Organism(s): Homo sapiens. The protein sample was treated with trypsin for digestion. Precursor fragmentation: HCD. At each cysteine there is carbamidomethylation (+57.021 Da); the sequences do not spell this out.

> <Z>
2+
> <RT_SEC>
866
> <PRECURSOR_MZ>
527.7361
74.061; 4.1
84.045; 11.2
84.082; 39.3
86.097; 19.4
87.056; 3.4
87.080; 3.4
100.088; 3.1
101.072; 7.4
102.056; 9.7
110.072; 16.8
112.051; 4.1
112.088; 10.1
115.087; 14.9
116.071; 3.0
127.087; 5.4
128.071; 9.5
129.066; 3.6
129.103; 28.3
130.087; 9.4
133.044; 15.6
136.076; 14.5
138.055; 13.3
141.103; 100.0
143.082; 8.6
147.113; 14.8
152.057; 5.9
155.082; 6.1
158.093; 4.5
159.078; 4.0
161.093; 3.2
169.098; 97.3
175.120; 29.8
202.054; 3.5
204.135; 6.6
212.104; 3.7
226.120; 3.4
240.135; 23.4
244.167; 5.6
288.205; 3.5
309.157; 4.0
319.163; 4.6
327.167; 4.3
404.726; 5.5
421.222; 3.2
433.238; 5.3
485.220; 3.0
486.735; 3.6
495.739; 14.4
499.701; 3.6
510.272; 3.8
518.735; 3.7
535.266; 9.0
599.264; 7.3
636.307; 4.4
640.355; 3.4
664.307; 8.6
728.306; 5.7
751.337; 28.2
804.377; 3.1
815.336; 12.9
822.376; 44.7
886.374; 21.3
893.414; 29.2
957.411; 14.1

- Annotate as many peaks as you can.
  y1 +R = 175.120 | y3 +YM(ox) = 485.220 | y4 +N = 599.264 | y5 +E = 728.306 | y6 +S = 815.336 | y7 +A = 886.374 | y8 +A = 957.411 | b2 +PA = 169.098 | b3 +A = 240.135 | b4 +S = 327.167 | y1-NH3 = 158.093 | y3-CH4SO = 421.222 | y4-CH4SO = 535.266 | y5-CH4SO = 664.307 | y6-CH4SO = 751.337 | y7-CH4SO = 822.376 | y8-CH4SO = 893.414 | b4-H2O = 309.157 | a2 = 141.103 | precursor-CH4SO 2+ = 495.739 | precursor-H2O 2+ = 518.735 | int(AA-CO) = 115.087 | int(AA) = 143.082 | int(AS) = 159.078 | imm E-H2O = 84.045 | imm N = 87.056 | imm E = 102.056 | imm R-NH3 = 112.088 | imm Y = 136.076

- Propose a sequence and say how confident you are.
  PAASENYM(ox)R
Match confidence: almost certain, 99%
Close rivals: none found

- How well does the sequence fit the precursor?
  From the calculated m/z, 527.7347, an error of +2.6 ppm follows.

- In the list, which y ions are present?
  y1, y3, y4, y5, y6, y7 and y8.

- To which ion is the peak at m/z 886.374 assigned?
  The m/z 886.374 peak is y7, meaning the last 7 residues (ASENYMR), charge 1+.